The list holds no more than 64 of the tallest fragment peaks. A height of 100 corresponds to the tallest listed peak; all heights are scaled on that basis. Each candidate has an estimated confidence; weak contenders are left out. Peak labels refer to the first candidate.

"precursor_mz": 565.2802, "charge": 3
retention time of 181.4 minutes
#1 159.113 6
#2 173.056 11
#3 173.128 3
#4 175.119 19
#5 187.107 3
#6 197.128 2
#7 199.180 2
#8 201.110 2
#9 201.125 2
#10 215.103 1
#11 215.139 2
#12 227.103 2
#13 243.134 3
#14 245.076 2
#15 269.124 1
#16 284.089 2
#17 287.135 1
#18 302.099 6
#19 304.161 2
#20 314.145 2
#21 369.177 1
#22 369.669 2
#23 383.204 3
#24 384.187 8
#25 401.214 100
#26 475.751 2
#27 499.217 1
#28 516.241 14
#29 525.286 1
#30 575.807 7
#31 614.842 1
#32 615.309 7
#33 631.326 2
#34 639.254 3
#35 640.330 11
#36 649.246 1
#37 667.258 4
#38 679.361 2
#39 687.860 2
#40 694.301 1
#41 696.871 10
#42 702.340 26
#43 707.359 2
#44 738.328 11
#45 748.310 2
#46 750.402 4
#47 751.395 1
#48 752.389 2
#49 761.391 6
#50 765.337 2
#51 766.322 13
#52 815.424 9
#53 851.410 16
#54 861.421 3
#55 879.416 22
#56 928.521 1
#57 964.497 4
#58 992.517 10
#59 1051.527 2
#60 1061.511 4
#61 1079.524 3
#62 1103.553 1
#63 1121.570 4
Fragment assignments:
401.21 y3
702.34 y6
175.12 y1
516.24 y4
766.32 b7
640.33 y11 2+
173.06 b2
738.33 a7
696.87 y12 2+
815.42 y7
384.19 y3-NH3
615.31 y5
302.10 b3
159.11 int SV-CO
761.39 y13 2+
667.26 b6
1061.51 b10-H2O
187.11 int SV
383.20 y3-H2O
173.13 int TV-CO
1079.52 b10
243.13 int EL
215.14 int EL-CO
284.09 b3-H2O
227.10 int PE
752.39 y13-H2O 2+
201.11 y3 2+
631.33 y11-H2O 2+
1051.53 a10
748.31 b7-H2O
304.16 y2
201.13 int TV
245.08 int DE
687.86 y12-H2O 2+
215.10 int VD
499.22 y4-NH3
287.14 y2-NH3
649.25 b6-H2O
Candidate: GDELETVILSVDPER with a sodium ion in place of a proton (+21.982 Da) (unlocalised) (0.90)
Species: Pseudomonas aeruginosa

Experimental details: Taxonomy: Pseudomonas aeruginosa PAO1. The sample: material: cells; medium: M9 minimal medium; time: 16 h (mid-log phase). The protease used was trypsin. Instrument | Q Exactive.